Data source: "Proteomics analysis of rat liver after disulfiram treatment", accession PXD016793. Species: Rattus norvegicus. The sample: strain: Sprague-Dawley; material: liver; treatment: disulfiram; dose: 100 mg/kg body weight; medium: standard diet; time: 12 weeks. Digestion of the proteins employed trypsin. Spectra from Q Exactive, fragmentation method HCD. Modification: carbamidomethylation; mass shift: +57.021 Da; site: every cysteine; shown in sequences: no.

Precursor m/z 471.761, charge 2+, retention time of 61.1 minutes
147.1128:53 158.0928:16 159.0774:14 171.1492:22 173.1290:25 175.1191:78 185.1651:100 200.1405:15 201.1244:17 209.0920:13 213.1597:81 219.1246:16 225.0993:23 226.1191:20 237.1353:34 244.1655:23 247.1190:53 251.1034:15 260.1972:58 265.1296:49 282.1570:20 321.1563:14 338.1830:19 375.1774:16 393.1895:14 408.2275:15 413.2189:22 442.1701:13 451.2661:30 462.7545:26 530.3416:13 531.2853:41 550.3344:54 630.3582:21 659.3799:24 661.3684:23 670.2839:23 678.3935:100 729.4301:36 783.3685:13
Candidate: (fo)-VHQVLYR [90%]
Mods: formylation on the N-terminus; Formula: C43H67N13O11; Intensity explained: 57%; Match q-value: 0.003; Protein: Thiosulfate sulfurtransferase (Tst, P24329); Protein's organism: Rattus norvegicus; Measured neutral mass: 941.507 Da
What each peak is: {"158.0928": "y1-NH3", "175.1191": "y1", "185.1651": "int(VL-CO)", "213.1597": "int(VL)", "237.1353": "a2", "247.1190": "b2-H2O", "265.1296": "b2", "321.1563": "y2-NH3", "338.1830": "y2", "375.1774": "b3-H2O", "393.1895": "b3", "408.2275": "y6^2+", "451.2661": "y3", "462.7545": "p-H2O^2+", "550.3344": "y4", "661.3684": "y5-NH3", "678.3935": "y5"}